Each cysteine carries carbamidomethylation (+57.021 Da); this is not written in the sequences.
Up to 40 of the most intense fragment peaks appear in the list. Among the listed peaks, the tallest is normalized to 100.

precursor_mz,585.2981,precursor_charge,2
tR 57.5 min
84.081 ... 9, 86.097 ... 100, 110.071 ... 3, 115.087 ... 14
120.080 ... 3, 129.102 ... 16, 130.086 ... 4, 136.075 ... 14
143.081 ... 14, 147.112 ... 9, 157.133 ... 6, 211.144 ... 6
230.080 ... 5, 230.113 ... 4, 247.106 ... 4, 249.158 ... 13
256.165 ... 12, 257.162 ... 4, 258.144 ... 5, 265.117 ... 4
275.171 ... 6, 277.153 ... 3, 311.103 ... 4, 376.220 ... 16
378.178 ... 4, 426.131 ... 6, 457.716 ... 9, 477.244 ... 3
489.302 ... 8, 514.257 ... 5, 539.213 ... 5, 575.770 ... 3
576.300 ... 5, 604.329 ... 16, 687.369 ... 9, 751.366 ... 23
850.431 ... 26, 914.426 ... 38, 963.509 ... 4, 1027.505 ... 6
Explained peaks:
- 147.11: y1
- 275.17: y2
- 376.22: y3
- 489.30: y4
- 604.33: y5
- 751.37: y6
- 914.43: y7
- 457.72: y7^2
- 1027.51: y8
- 514.26: y8^2
- 143.08: b2
- 256.17: b3
- 129.10: y1-H2O
- 130.09: y1-NH3
- 257.16: y2-H2O
- 258.14: y2-NH3
- 687.37: y6-CH4SO
- 850.43: y7-CH4SO
- 963.51: y8-CH4SO
- 115.09: a2
- 230.11: int. TQ
- 249.16: int. IY-CO
- 277.15: int. IY
- 311.10: int. YM[Oxidation]
- 426.13: int. YM[Oxidation]D
- 539.21: int. IYM[Oxidation]D
- 84.08: immonium K-NH3
- 86.10: immonium L/I
- 136.08: immonium Y
Match: AAIYM[Oxidation]DITQK
P(correct): 99%
Calculated mass: 1168.5798 Da; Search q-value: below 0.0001; Species: Bacillus atrophaeus; Observed mass: 1168.582 Da; Stretches of unproven order: none

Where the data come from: The sample under study is from Bacillus atrophaeus ATCC 9372. Experimental condition: strain: ATCC 9372; material: spores; extract: SDS-PAGE single band, trypsin digest. The proteins had been digested by trypsin. Run on Q Exactive HF.